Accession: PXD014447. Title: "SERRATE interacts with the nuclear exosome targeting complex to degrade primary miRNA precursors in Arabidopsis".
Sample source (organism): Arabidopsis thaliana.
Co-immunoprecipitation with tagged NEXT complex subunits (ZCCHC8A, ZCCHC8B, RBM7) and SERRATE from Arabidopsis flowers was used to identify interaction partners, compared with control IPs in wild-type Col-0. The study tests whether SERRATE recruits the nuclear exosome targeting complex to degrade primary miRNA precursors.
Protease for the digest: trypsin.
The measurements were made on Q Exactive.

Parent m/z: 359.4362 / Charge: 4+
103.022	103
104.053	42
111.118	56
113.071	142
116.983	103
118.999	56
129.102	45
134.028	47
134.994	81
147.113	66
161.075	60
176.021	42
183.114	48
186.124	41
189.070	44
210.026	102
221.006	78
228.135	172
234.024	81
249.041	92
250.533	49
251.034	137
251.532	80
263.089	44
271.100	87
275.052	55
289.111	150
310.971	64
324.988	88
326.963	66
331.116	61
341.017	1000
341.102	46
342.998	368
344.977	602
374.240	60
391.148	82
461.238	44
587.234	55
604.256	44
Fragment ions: y1 = 147.113, b2 = 189.070, y1-H2O = 129.102, a2 = 161.075, immonium M = 104.053
Proposed sequence: GMLNVMEHFKTK, probability 60%